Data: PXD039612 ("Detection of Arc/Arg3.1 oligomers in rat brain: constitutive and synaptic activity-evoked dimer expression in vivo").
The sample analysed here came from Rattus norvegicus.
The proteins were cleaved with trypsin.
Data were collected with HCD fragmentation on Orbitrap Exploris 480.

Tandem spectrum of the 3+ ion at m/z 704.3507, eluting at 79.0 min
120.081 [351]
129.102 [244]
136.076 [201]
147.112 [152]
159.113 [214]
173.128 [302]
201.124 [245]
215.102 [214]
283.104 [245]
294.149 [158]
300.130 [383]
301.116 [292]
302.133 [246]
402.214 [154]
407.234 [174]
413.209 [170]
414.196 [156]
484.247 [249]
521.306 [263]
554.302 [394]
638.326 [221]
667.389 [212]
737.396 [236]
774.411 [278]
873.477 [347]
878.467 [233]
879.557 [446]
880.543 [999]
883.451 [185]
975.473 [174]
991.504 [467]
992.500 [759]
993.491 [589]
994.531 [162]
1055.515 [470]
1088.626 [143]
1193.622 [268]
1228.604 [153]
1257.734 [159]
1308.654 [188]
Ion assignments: y1 +K (147.11) | y2 +M(+15.99) (294.15) | y3 +L (407.23) | y4 +F (554.30) | y5 +L (667.39) | y7 +SE (883.45) | y9 +GD (1055.52) | b3 +NGQ (300.13) | b4 +L (413.21) | b5 +A (484.25) | b13 (1228.60) | y1-H2O (129.10) | b3-NH3 (283.10) | b7-H2O (638.33) | b8-H2O (737.40) | imm F (120.08)
Peptide: NGQLAATVETAGDSELFLM(+15.99)K
ID confidence: firm, 99%
PTMs: oxidation on M19
Formula: C90H147N23O33S
Error: +2.4 ppm
Matched intensity: 35%
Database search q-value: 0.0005
Precursor neutral mass: 2110.030 Da
Likely also present: VDSLNDEINFLK/2 at m/z 703.86, with b2 (215.10) | b3 (302.13) | y4 (521.31) | y7 (878.47) | y8 (992.50)